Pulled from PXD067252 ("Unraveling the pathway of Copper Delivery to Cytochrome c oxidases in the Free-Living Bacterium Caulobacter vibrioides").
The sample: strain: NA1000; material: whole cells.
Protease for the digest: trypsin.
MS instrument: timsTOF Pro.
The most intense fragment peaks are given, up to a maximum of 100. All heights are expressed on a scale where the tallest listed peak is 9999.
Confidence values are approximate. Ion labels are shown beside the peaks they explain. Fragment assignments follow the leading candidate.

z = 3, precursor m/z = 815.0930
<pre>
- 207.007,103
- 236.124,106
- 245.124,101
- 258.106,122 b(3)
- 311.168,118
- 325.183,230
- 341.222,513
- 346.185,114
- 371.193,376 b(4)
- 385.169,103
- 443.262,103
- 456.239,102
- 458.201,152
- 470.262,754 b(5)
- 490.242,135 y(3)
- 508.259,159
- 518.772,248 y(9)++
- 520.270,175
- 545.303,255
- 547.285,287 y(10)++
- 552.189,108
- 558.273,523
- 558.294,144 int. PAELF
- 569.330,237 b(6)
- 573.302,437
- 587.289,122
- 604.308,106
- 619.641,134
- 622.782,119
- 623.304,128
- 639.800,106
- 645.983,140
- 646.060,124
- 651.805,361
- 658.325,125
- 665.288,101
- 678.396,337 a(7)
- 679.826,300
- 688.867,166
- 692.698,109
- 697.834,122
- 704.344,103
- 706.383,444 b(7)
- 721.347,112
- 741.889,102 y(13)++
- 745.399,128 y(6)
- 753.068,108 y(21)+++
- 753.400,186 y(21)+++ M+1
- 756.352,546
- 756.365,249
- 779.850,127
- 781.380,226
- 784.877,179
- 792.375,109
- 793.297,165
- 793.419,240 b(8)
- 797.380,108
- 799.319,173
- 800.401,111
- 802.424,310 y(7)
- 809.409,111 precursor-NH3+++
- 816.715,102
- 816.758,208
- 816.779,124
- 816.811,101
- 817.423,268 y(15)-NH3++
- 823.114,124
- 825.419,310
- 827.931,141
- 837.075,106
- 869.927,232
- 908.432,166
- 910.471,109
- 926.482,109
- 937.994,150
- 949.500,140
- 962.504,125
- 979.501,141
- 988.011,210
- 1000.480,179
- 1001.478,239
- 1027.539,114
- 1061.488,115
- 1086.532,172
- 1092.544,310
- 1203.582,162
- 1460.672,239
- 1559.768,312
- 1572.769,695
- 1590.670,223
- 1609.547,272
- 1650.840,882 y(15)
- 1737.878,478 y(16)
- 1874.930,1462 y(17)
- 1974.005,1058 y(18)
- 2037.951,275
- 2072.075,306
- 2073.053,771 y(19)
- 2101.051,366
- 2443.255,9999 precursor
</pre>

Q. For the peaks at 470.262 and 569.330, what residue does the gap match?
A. The interval measures 99.068 and matches valine (V), residue mass 99.068.

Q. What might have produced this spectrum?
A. ADAIVVHSPAELFGPHGAALWER
Certainty: near certain